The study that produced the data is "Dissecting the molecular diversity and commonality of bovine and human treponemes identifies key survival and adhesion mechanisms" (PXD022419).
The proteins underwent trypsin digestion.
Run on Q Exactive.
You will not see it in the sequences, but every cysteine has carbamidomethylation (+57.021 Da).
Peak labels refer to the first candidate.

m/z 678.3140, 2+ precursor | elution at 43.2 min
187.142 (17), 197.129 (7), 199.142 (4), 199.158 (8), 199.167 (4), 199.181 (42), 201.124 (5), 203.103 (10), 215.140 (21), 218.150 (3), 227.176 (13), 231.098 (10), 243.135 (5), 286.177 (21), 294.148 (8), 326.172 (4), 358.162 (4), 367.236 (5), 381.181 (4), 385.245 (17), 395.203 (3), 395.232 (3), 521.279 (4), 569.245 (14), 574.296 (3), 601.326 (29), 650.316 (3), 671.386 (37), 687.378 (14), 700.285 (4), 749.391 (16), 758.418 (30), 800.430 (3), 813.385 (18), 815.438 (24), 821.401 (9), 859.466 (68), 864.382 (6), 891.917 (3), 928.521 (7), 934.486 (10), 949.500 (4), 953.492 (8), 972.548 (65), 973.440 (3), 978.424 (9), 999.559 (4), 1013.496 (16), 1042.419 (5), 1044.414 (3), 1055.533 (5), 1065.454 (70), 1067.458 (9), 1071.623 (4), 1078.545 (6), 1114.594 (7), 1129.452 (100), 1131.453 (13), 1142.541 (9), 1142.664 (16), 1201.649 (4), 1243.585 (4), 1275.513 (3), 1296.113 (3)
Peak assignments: a2 (199.181) | b2 (227.176) | y2 (294.148) | y3 (381.181) | y5 (569.245) | y6 (700.285) | y8-CH4SO (864.382) | y10-CH4SO (978.424) | y10 (1042.419) | y11-CH4SO (1065.454) | y11 (1129.452)
Likeliest peptide: IISGGPMMGMSM(ox)K
Probability correct: 0.98
Competing matches: -
Elemental formula: C55H98N14O17S4
Explained intensity: 31%
Backbone bonds with an ion: 6 of 12
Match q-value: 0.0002
Protein: Ion-translocating oxidoreductase complex subunit C (rnfC, A0A0B7GX01)
Residues: 333-345
Neutral mass: 1354.613 Da
Probable co-eluting peptide: LTESLYENIM(ox)K (2+, m/z 678.84): b2 (215.140) | y4 (521.279) | y5 (650.316) | y6 (813.385) | y8 (1013.496) | y9 (1142.541) | y10 (1243.585)